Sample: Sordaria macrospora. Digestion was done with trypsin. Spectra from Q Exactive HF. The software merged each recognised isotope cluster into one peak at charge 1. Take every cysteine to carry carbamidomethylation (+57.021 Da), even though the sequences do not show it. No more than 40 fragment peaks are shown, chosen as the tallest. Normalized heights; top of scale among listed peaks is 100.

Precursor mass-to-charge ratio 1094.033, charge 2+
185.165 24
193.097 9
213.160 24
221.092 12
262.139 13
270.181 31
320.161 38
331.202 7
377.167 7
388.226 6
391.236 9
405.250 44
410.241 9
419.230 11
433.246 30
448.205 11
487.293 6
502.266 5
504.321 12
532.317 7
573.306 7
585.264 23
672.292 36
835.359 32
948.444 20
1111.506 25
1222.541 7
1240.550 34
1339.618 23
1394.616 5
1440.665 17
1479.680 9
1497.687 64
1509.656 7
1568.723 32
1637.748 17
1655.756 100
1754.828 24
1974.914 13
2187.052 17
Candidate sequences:
- LVGYVSAGTVEYLYSHADDK 0.99
PTMs: none | Molecular formula: C99H147N23O33 | Bond coverage: 17 of 19 | Species: Sordaria macrospora | Residues the ladder does not order: L1-V2, D19-K20
Ion assignments: a2+ (185.165) | internal-GY-CO (193.097) | b2+ (213.160) | internal-GY (221.092) | y2+ (262.139) | b3+ (270.181) | internal-VGY (320.161) | y3+ (377.167) | a4+ (405.250) | internal-VGYV (419.230) | b4+ (433.246) | y4+ (448.205) | a5+ (504.321) | b5+ (532.317) | y5+ (585.264) | y6+ (672.292) | y7+ (835.359) | y8+ (948.444) | y9+ (1111.506) | y10-H2O+ (1222.541) | y10+ (1240.550) | y11+ (1339.618) | y12+ (1440.665) | y13-H2O+ (1479.680) | y13+ (1497.687) | y14+ (1568.723) | y15-H2O+ (1637.748) | y15+ (1655.756) | y16+ (1754.828) | y18+ (1974.914) | parent+ (2187.052)